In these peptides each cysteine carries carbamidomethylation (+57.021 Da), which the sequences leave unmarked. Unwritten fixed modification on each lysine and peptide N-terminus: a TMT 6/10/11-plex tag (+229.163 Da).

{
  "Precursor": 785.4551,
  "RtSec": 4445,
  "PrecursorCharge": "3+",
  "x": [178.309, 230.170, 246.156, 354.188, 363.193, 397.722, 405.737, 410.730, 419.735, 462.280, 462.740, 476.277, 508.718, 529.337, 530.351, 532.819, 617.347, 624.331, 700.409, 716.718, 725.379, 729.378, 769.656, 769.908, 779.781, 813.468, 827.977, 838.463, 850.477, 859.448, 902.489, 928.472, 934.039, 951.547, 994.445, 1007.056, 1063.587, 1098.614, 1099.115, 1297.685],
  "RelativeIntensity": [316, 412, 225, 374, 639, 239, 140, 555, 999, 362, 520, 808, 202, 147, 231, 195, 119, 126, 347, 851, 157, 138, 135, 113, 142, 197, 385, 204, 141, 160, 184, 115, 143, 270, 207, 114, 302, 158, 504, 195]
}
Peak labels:
ion	m/z
y2 +AR	246.156
y13	1297.685
y14²⁺ +K	827.977
b4	700.409
b5²⁺ +K	529.337
b11²⁺	813.468
b14²⁺ +IAG	934.039
prec-NH3³⁺	779.781
whole tag	230.170
Possible peptides: {"LLEDKPGQQSAIAGLEAR": "probable, 90%"}
Molecular formula: C97[13C]8H178N26[15N]2O32; Theoretical neutral mass: 2353.3371 Da; Mass error: +2.7 ppm; Explained intensity: 19%; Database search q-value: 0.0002; Organism: Arabidopsis thaliana; Precursor neutral mass: 2353.343 Da; Residues the ladder does not order: L1-D4, P6-A11, I12-G14, L15-E16, A17-R18

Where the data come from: Derived from Arabidopsis thaliana. Recorded for this sample: strain: Col-4; material: seedlings; genotype: wild type; medium: half-strength Murashige and Skoog, 1% sucrose, agar; fraction: 5. Digestion: trypsin. These are HCD spectra acquired on Orbitrap Fusion Lumos.